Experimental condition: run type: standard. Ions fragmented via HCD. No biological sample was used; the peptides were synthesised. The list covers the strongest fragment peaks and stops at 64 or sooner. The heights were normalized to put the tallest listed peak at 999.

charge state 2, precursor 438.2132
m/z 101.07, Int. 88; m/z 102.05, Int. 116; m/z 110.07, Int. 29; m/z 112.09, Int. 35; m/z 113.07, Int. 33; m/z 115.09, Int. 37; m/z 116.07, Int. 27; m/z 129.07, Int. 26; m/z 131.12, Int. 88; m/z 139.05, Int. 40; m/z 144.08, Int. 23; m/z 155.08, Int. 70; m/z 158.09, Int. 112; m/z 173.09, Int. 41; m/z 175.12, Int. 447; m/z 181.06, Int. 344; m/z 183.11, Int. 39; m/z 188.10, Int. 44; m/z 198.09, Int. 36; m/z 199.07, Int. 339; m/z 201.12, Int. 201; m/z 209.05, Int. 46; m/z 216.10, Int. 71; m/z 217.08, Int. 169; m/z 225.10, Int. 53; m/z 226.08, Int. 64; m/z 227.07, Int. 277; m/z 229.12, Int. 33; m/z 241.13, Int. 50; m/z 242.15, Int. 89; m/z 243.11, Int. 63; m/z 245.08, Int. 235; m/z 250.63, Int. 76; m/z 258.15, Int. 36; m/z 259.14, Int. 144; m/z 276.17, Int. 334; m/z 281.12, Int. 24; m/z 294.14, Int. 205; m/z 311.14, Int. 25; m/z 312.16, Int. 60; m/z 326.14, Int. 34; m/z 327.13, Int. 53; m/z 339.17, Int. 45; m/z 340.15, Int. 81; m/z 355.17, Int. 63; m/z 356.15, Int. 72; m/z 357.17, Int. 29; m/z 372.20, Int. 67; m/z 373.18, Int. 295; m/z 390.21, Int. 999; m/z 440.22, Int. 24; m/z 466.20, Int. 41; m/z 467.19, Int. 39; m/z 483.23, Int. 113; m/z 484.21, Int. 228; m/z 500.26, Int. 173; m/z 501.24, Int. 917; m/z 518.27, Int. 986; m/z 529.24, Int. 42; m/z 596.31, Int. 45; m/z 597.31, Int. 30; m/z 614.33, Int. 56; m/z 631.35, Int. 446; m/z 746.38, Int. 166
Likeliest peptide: EDLQNTR 0.99
PTMs: none; Chemical formula: C34H58N12O15; Theoretical neutral mass: 874.4145 Da; Cleavages seen: 6 of 6; Neutral mass: 874.412 Da
Marked peaks: 175.12 [y1], 276.17 [y2], 390.21 [y3], 518.27 [y4], 631.35 [y5], 746.38 [y6], 245.08 [b2], 158.09 [y1-NH3], 258.15 [y2-H2O], 259.14 [y2-NH3], 372.20 [y3-H2O], 373.18 [y3-NH3], 500.26 [y4-H2O], 501.24 [y4-NH3], 250.63 [y4-H2O^2+], 614.33 [y5-NH3], 227.07 [b2-H2O], 340.15 [b3-H2O], 102.05 [a1], 217.08 [a2], 188.10 [internal NT-CO], 198.09 [internal NT-H2O], 201.12 [internal DL-CO], 216.10 [internal NT], 229.12 [internal DL], 242.15 [internal LQ], 243.11 [internal QN], 101.07 [Imm-Q], 112.09 [Imm-R-NH3]